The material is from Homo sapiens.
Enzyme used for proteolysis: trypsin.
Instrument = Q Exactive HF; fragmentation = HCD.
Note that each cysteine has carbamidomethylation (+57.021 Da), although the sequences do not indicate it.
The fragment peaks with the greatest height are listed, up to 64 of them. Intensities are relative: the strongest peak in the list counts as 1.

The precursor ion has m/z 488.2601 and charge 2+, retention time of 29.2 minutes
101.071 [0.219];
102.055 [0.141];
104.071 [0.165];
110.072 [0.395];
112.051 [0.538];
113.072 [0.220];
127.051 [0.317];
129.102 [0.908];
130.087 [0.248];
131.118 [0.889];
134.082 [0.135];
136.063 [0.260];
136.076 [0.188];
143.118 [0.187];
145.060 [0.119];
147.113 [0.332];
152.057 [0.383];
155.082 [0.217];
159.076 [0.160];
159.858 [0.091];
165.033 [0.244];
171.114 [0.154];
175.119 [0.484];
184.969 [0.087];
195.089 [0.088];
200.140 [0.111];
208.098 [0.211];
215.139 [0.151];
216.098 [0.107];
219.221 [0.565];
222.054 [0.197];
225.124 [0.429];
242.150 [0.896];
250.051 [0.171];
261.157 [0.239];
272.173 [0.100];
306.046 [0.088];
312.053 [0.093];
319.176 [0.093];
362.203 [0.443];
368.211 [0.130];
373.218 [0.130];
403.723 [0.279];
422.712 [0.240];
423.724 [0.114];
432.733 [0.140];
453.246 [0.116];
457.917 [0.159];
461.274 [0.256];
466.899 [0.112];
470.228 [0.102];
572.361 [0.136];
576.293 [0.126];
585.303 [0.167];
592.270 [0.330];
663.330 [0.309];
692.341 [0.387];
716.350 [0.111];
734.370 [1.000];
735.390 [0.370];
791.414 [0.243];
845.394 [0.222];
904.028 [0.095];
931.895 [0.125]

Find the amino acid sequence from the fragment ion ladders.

For the precursor at m/z 488.2601 in charge state 2+, the neutral mass is 974.506 Da.

y ladder, read from the C-terminal end, beginning with water plus a proton (19.018):
y1 147.113: +128.095 = K
y2 261.157: +114.044 = N
y3 362.203: +101.046 = T
y4 461.274: +99.071 = V
y5 576.293: +115.019 = tentatively D
y6 663.330: +87.037 = S
y7 734.370: +71.040 = A
Whole peptide (MH+) minus the last y ion: 241.14 = a gap (could be L/I + Q, in either order)

These steps get as far as <241.14>AS<115.019>VTNK, leaving the gaps open.

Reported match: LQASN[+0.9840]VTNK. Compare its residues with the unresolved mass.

LQ accounts for the 241.14 gap (calc. 241.143).
N[+0.9840] accounts for the 115.019 gap (calc. 115.027).
Its calculated mass is 974.503 Da, and the precursor gives 974.506.

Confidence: 0.99
Annotated peaks:
immonium Q: 101.071
y_1-H2O: 129.102
y_1-NH3: 130.087
y_1: 147.113
b_2-NH3: 225.124
b_2: 242.150
y_2: 261.157
y_3: 362.203
y_8-H2O++: 422.712
y_4: 461.274
y_5: 576.293
y_6: 663.330
y_7-H2O: 716.350
y_7: 734.370
y_8-NH3: 845.394